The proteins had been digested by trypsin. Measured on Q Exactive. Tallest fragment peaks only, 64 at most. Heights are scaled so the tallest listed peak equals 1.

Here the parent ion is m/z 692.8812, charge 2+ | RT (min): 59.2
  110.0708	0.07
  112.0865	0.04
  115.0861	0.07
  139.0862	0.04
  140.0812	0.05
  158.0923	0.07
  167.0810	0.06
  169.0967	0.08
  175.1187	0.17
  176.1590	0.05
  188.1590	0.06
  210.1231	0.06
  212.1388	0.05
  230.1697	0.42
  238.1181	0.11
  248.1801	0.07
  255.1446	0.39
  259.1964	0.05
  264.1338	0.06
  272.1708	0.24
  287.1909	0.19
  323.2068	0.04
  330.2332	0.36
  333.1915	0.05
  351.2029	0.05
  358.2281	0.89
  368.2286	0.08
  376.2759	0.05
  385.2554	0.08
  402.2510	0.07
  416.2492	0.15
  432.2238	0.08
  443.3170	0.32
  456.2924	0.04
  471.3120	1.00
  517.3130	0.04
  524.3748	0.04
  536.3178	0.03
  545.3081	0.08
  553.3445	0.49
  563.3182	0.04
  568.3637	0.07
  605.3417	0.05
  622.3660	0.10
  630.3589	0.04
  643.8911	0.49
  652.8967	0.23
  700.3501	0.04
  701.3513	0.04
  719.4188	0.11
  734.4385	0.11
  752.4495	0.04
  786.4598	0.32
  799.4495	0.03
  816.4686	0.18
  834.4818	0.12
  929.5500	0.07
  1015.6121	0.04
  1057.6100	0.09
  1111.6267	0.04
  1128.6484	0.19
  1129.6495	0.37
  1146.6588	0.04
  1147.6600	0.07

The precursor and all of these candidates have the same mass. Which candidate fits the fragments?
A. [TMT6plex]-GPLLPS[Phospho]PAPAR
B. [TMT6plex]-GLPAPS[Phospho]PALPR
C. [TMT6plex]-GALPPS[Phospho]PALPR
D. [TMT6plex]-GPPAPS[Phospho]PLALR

C ([TMT6plex]-GALPPS[Phospho]PALPR).

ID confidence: 0.99
Assignments: 112.0865 (imm. R-17) | 158.0923 (y1-17) | 169.0967 (internal PA) | 175.1187 (y1) | 230.1697 (cleaved tag) | 255.1446 (y2-17) | 259.1964 (a1) | 272.1708 (y2) | 287.1909 (b1) | 330.2332 (a2) | 358.2281 (b2) | 368.2286 (y3-17) | 385.2554 (y3) | 443.3170 (a3) | 456.2924 (y4) | 471.3120 (b3) | 536.3178 (y5-17) | 553.3445 (y5) | 568.3637 (b4) | 622.3660 (y6-98) | 643.8911 (prec-98^2+) | 719.4188 (y7-98) | 734.4385 (b6-98) | 816.4686 (y8-98) | 929.5500 (y9-98) | 1015.6121 (b9-98)